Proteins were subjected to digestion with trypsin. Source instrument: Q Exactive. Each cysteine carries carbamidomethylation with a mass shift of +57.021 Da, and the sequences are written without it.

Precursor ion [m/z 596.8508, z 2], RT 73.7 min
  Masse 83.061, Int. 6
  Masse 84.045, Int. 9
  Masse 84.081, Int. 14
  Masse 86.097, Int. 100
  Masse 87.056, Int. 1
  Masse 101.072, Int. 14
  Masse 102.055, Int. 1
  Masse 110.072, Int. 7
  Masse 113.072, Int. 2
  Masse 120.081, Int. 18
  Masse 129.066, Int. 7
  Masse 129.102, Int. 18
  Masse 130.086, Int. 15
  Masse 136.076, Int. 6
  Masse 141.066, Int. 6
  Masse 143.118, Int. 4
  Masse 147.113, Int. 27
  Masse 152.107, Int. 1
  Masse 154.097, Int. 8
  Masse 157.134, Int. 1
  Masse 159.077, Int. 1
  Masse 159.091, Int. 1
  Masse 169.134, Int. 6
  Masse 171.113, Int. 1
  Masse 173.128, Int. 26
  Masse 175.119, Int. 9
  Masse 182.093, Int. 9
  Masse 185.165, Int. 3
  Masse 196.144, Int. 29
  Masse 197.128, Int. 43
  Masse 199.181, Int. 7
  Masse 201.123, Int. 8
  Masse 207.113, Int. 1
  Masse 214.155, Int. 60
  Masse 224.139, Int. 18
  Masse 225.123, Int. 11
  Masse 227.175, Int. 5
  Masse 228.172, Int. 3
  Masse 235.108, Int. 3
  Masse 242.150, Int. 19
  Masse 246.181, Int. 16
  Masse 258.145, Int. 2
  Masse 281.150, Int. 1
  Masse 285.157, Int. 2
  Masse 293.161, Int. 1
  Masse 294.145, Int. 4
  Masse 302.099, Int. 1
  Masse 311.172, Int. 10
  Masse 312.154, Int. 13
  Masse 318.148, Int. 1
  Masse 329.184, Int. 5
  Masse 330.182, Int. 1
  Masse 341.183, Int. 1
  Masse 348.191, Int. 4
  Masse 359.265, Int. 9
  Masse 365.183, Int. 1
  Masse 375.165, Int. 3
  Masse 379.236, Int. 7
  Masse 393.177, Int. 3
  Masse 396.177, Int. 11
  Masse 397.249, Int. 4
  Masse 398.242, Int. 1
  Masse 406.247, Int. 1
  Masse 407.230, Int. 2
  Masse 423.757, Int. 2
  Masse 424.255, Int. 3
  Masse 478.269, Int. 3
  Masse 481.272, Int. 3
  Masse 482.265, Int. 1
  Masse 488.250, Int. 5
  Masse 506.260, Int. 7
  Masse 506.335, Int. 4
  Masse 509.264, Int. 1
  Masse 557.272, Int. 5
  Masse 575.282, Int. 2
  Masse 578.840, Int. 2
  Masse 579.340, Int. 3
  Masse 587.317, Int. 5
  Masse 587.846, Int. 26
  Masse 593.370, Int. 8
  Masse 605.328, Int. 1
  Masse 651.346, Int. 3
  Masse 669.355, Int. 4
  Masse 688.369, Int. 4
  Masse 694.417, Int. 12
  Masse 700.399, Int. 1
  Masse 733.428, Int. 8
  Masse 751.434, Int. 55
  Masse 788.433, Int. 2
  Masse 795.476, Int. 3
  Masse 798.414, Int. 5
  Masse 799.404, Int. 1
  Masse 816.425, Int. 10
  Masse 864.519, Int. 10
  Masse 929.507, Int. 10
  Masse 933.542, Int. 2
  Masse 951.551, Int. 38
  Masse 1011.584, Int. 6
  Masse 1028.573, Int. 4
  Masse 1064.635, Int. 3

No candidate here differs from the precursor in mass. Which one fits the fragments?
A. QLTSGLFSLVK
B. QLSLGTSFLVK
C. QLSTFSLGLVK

B
Ion types: b and y; matched: 7 for A, 12 for B and 8 for C.

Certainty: 99%
Identified fragments:
m/z 84.045: imm Q-NH3
m/z 84.081: imm K-NH3
m/z 86.097: imm L/I
m/z 101.072: a1
m/z 120.081: imm F
m/z 129.102: y1-H2O
m/z 130.086: y1-NH3
m/z 141.066: int(GT-H2O)
m/z 143.118: int(LG-CO)
m/z 147.113: y1
m/z 159.077: int(GT)
m/z 171.113: int(LG)
m/z 173.128: int(LS-CO)
m/z 201.123: int(LS)
m/z 207.113: int(SF-CO)
m/z 214.155: a2
m/z 224.139: b2-H2O
m/z 225.123: b2-NH3
m/z 228.172: y2-H2O
m/z 235.108: int(SF)
m/z 242.150: b2
m/z 246.181: y2
m/z 258.145: int(SLG)
m/z 311.172: b3-H2O
m/z 312.154: b3-NH3
m/z 329.184: b3
m/z 330.182: int(SFL-H2O)
m/z 348.191: int(SFL)
m/z 359.265: y3
m/z 393.177: int(GTSF)
m/z 423.757: y8-H2O^2
m/z 424.255: b4-H2O
m/z 481.272: b5-H2O
m/z 482.265: b5-NH3
m/z 506.335: y4
m/z 587.846: precursor-H2O^2
m/z 593.370: y5
m/z 669.355: b7-H2O
m/z 694.417: y6
m/z 733.428: y7-H2O
m/z 751.434: y7
m/z 816.425: b8-H2O
m/z 864.519: y8
m/z 929.507: b9-H2O
m/z 933.542: y9-H2O
m/z 951.551: y9
m/z 1028.573: b10-H2O
m/z 1064.635: y10